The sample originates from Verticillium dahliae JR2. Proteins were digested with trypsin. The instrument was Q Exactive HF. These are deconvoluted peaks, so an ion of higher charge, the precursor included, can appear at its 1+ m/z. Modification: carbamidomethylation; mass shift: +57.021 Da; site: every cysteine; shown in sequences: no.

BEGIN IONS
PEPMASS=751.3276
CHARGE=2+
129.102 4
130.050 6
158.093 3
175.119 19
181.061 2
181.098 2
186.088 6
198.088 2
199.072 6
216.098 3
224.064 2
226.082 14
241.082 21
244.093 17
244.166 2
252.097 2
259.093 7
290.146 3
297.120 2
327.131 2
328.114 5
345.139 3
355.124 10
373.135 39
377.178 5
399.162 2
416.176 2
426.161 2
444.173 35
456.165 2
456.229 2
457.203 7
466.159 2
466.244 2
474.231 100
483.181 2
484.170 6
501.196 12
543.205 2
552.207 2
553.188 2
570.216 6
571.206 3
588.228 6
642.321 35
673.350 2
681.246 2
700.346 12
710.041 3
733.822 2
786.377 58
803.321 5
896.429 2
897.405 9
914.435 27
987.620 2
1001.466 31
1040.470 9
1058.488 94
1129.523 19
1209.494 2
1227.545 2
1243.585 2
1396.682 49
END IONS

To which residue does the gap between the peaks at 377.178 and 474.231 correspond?
The observed gap, 97.053, agrees with the residue mass of proline (P), 97.053.

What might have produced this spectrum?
{"(ac)-SENAGSQSGPAPSDR": 0.99}

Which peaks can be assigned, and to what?
130.050 [b1] | 158.093 [y1-NH3] | 175.119 [y1] | 186.088 [int NA] | 198.088 [int SQ-H2O] | 216.098 [int SQ] | 226.082 [int EN-H2O] | 241.082 [b2-H2O] | 244.093 [int EN] | 259.093 [b2] | 290.146 [y2] | 345.139 [a3] | 355.124 [b3-H2O] | 373.135 [b3] | 377.178 [y3] | 416.176 [a4] | 426.161 [b4-H2O] | 444.173 [b4] | 457.203 [y4-NH3] | 474.231 [y4] | 483.181 [b5-H2O] | 484.170 [b5-NH3] | 501.196 [b5] | 570.216 [b6-H2O] | 571.206 [b6-NH3] | 588.228 [b6] | 642.321 [y6] | 786.377 [y8] | 803.321 [b8] | 896.429 [y9-H2O] | 897.405 [y9-NH3] | 914.435 [y9] | 1001.466 [y10] | 1040.470 [y11-H2O] | 1058.488 [y11] | 1129.523 [y12]

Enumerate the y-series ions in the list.
y1, y2, y3, y4, y6, y8, y9, y10, y11 and y12.